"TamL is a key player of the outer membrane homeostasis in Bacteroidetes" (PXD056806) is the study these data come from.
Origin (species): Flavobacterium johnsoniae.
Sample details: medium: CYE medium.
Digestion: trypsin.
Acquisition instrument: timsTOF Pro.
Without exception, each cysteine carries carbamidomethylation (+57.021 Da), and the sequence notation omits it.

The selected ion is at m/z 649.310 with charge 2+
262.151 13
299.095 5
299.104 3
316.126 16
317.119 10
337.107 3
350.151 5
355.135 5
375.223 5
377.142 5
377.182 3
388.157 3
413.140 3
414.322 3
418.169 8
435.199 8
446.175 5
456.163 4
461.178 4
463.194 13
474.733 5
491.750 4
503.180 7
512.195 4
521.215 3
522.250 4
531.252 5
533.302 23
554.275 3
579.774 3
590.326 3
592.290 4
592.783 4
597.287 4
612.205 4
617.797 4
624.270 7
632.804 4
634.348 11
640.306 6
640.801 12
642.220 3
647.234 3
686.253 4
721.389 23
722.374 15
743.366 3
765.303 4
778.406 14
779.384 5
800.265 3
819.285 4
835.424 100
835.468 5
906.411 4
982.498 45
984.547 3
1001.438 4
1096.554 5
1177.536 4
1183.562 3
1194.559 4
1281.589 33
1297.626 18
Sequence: NSNFGGSTSAISR, probability 0.99
Modifications: none | Elemental formula: C52H84N18O21 | Explained intensity: 58% | Bond coverage: 9 of 12 | Source protein: TonB-linked outer membrane protein, SusC/RagA family (SAMN05444388_103393, A0A1M5LAZ5) | Residues: 156-168 | Order not shown by the fragments: S9-I11, S12-R13
Fragment matches: 835.424 y9, 982.498 y10, 533.302 y5, 721.389 y7, 316.126 b3, 778.406 y8, 262.151 y2, 463.194 b4, 640.801 parent-NH3 2+, 634.348 y6, 435.199 a4, 503.180 b5-NH3, 640.306 parent-H2O 2+, 299.095 b3-NH3, 1096.554 y11, 446.175 b4-NH3, 592.290 y12 2+, 765.303 b8, 491.750 y10 2+, 647.234 b7-NH3, 1183.562 y12